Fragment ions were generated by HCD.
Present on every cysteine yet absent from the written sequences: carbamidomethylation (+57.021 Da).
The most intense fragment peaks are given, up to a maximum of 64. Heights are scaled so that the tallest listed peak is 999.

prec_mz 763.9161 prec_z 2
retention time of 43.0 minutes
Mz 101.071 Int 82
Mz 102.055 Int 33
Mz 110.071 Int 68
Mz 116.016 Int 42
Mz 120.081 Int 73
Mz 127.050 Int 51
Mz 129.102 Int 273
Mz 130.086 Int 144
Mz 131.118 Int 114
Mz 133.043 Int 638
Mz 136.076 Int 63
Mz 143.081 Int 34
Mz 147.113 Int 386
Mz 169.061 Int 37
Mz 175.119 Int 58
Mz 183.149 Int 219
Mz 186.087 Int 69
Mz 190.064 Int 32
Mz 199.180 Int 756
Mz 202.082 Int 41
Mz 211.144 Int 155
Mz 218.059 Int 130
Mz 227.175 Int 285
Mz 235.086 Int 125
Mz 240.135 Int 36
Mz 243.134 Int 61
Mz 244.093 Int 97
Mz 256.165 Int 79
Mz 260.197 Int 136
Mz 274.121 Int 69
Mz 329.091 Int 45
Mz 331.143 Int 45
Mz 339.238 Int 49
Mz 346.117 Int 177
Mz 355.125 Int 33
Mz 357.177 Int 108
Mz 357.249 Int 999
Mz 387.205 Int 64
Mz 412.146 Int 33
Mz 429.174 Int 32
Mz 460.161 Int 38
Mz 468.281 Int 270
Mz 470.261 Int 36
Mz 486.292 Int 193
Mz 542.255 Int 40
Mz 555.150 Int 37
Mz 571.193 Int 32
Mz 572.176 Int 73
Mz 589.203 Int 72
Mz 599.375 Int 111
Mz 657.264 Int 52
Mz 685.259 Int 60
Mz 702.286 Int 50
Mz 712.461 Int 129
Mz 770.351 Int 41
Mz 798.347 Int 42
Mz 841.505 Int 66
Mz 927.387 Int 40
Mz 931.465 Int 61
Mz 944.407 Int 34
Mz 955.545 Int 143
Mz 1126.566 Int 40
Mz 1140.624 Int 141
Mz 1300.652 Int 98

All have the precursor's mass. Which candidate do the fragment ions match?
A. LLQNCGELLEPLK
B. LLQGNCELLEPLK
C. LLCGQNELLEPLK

The answer is LLCGQNELLEPLK, option C. Ion types: b and y; matched: 9 for A, 9 for B and 12 for C.

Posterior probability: 0.99
Peak labels: y3 357.249, a2 199.180, Imm-C(cam) 133.043, y1 147.113, b2 227.175, y1-H2O 129.102, y4-H2O 468.281, int. PL-CO 183.149, y4 486.292, int. CGQ 346.117, int. PL 211.144, y1-NH3 130.086, y8 955.545, y10 1140.624, y2 260.197, int. CG 218.059, y6 712.461, y5 599.375, int. NEL 357.177, y11 1300.652, int. NE 244.093, Imm-Q 101.071, int. LC 274.121, int. GQ 186.087, y7 841.505, b3 387.205, int. EL 243.134, y3-H2O 339.238, int. LCG 331.143, b7-NH3 798.347, int. CGQN 460.161, int. NELL 470.261, Imm-E 102.055, int. GQNE 429.174, int. CG-CO 190.064